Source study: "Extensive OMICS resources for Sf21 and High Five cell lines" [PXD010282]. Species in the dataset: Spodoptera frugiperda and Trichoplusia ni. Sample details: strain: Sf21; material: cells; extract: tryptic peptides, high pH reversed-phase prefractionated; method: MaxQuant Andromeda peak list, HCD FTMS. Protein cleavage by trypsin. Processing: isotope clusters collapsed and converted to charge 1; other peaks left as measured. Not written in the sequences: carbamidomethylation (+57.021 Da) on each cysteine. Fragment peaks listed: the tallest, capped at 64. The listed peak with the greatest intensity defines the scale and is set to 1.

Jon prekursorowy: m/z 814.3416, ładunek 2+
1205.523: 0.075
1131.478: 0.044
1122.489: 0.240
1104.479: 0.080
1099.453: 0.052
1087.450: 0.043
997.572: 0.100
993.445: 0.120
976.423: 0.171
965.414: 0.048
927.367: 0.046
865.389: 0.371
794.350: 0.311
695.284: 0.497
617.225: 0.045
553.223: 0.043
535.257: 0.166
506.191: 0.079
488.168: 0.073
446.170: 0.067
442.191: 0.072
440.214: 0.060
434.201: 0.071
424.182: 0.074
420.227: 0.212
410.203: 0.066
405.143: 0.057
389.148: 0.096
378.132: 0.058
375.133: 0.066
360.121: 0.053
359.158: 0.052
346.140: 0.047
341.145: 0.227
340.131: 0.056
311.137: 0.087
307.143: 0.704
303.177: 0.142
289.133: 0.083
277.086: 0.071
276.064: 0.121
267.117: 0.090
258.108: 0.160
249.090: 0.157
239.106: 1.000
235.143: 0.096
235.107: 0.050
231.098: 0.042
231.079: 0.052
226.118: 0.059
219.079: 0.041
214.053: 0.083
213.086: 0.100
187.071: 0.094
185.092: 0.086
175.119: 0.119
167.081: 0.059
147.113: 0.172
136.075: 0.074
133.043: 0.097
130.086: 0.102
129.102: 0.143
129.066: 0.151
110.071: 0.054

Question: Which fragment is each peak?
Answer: 147.113: y1 +K; 307.143: y2 +C; 420.227: y3 +I; 535.257: y4 +D; 695.284: y5 +C; 794.350: y6 +V; 865.389: y7 +A; 993.445: y8 +Q; 1122.489: y9 +E; 129.066: b2 +AG; 258.108: b3 +E; 359.158: b4 +T; 506.191: b5 +M[Oxidation]; 129.102: y1-H2O; 130.086: y1-NH3; 289.133: y2-H2O; 976.423: y8-NH3; 1104.479: y9-H2O; 1205.523: y10-CH4SO; 341.145: b4-H2O; 442.191: b5-CH4SO; 617.225: b6-H2O; 187.071: internal GE; 213.086: internal ET-H2O; 231.079: internal TM[Oxidation]-H2O; 231.098: internal ET; 249.090: internal TM[Oxidation]; 276.064: internal CD; 277.086: internal M[Oxidation]E; 360.121: internal ETM[Oxidation]-H2O; 375.133: internal VCD; 378.132: internal ETM[Oxidation]; 389.148: internal CDI; 405.143: internal M[Oxidation]EQ; 446.170: internal AVCD; 133.043: imm C(cam)

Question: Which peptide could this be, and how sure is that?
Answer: AGETM[Oxidation]EQAVCDICK
Assignment confidence: 99%